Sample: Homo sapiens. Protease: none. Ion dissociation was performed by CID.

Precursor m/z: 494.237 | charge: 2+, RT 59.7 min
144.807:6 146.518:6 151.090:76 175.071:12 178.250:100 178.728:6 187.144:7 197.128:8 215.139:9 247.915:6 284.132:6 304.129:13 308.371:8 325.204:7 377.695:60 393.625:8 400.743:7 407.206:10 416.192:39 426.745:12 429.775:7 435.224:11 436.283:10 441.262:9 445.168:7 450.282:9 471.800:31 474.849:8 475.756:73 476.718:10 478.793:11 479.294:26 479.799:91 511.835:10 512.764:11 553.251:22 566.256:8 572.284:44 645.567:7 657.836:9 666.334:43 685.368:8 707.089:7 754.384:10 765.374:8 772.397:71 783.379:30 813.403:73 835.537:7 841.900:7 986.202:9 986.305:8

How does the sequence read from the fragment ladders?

Charge 2+ and m/z 494.237 put the neutral mass of the precursor at 986.459 Da.

y series | from C-terminus | start H2O + H+ (19.018):
y? 416.192: +397.174 = a gap that this step does not resolve
y? 553.251: +137.059 = H
y? 666.334: +113.083 = L/I
y? 813.403: +147.069 = F
From the final y ion to the full peptide (MH+): 174.06 = a gap consistent with A + C, or S + S

b series (read from the N-terminus; start 1.007, a proton):
b2 175.071: +174.064 = a gap consistent with A + C, or S + S
b4 435.224: +260.153 = a gap consistent with F + L/I
b5 572.284: +137.060 = H
b7 783.379: +211.095 = a gap consistent with N + P
Whole peptide (MH+, less water) minus the last b ion: 186.08 = W

The steps fix [174.064 Da]FLH[211.095 Da]W, where a mass stands for residues that they leave open. I and L are not distinguished.

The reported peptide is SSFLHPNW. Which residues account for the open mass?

174.064 = SS (calculated 174.064)
211.095 = PN (calculated 211.096)
Its calculated mass is 986.461 Da, and the precursor gives 986.459.

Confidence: near certain
Peak labels: b2 at 175.07 | b3-H2O at 304.13 | y6++ at 407.21 | y3 at 416.19 | b4 at 435.22 | y4 at 553.25 | b5 at 572.28 | y5 at 666.33 | b7-H2O at 765.37 | b7 at 783.38 | y6 at 813.40